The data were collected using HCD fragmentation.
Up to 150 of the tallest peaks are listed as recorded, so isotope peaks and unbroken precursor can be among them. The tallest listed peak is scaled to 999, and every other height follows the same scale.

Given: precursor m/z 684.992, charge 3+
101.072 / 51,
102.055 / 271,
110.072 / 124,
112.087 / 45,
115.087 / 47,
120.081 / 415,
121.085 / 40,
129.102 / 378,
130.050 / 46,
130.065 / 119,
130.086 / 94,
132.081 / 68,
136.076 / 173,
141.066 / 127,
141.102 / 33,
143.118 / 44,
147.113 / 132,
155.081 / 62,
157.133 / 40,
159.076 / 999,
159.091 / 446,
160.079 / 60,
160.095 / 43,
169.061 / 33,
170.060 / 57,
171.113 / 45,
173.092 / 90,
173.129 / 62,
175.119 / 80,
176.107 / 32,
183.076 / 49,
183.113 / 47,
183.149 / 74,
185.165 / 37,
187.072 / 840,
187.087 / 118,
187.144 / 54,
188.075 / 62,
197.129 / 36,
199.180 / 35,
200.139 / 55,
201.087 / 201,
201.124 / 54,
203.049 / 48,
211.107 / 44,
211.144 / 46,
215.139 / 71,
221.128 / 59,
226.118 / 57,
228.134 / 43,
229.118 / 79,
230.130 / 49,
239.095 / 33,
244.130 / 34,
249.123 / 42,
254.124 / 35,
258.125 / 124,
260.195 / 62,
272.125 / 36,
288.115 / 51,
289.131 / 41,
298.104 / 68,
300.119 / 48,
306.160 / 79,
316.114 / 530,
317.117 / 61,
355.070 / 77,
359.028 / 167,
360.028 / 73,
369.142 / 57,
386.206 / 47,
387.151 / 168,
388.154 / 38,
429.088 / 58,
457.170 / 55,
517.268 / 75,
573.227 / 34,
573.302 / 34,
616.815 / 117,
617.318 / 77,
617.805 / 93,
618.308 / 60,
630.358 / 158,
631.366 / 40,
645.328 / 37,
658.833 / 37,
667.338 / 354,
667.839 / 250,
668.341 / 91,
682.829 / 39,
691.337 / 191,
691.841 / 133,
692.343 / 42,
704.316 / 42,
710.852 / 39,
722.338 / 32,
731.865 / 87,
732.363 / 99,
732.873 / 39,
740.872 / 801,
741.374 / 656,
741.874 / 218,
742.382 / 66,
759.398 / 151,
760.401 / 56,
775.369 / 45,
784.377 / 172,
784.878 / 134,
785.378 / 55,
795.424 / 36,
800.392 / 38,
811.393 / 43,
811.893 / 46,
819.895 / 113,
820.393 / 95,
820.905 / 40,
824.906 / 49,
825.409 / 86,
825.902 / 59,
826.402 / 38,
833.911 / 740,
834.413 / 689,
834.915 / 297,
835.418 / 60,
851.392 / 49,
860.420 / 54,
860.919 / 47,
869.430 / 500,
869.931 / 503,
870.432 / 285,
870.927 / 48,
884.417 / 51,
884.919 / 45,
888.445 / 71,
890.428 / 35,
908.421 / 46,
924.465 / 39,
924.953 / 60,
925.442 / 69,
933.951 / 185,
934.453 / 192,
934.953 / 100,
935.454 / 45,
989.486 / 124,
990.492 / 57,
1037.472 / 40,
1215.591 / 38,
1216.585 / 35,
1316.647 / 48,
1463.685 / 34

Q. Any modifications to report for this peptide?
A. No reportable modification.

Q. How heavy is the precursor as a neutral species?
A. Take the m/z, subtract 1.00728, multiply what remains by 3, and you get 2051.954 Da.

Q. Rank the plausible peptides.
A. DAEAWFTSRTEELNREV (firm)

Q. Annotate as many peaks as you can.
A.
| m/z | ion |
|---|---|
| 102.06 | imm(E) |
| 112.09 | imm(R-17) |
| 120.08 | imm(F) |
| 121.09 | imm(F) 13C |
| 159.08 | a2 |
| 159.09 | imm(W) |
| 160.08 | a2 13C |
| 160.10 | imm(W) 13C |
| 169.06 | b2-18 |
| 173.09 | AE-28 internal |
| 183.08 | AE-18 internal |
| 187.07 | b2 |
| 188.08 | b2 13C |
| 200.14 | LN-28 internal |
| 201.09 | AE internal |
| 221.13 | FT-28 internal |
| 228.13 | LN internal |
| 229.12 | y2-18 |
| 230.13 | AW-28 internal |
| 249.12 | FT internal |
| 258.13 | AW internal |
| 272.13 | AEA internal |
| 288.12 | a3 |
| 298.10 | b3-18 |
| 316.11 | b3 |
| 317.12 | b3 13C |
| 369.14 | b4-18 |
| 386.21 | y3-17 |
| 387.15 | b4 |
| 388.15 | b4 13C |
| 517.27 | y4 |
| 573.23 | b5 |
| 573.30 | y9^2 |
| 616.82 | y10^2 |
| 617.32 | y10^2 13C |
| 630.36 | y5 |
| 631.37 | y5 13C |
| 667.34 | y11^2 |
| 667.84 | y11^2 13C |
| 668.34 | y11^2 13C2 |
| 731.87 | y12-18^2 |
| 732.36 | y12-17^2 |
| 740.87 | y12^2 |
| 741.37 | y12^2 13C |
| 741.87 | y12^2 13C2 |
| 742.38 | y12^2 13C3 |
| 759.40 | y6 |
| 760.40 | y6 13C |
| 824.91 | y13-18^2 |
| 825.41 | y13-18^2 13C |
| 833.91 | y13^2 |
| 834.41 | y13^2 13C |
| 834.92 | y13^2 13C2 |
| 835.42 | y13^2 13C3 |
| 860.42 | y14-18^2 |
| 860.92 | y14-18^2 13C |
| 869.43 | y14^2 |
| 869.93 | y14^2 13C |
| 870.43 | y14^2 13C2 |
| 870.93 | y14^2 13C3 |
| 888.45 | y7 |
| 924.95 | y15-18^2 |
| 925.44 | y15-17^2 |
| 933.95 | y15^2 |
| 934.45 | y15^2 13C |
| 934.95 | y15^2 13C2 |
| 935.45 | y15^2 13C3 |
| 989.49 | y8 |
| 990.49 | y8 13C |
| 1215.59 | y10-17 |
| 1216.59 | y10-17 13C |
| 1316.65 | y11-17 |

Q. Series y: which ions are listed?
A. y4, y5, y6, y7, y8, y9, y10, y11, y12, y13, y14 and y15.

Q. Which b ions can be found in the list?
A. b2, b3, b4 and b5.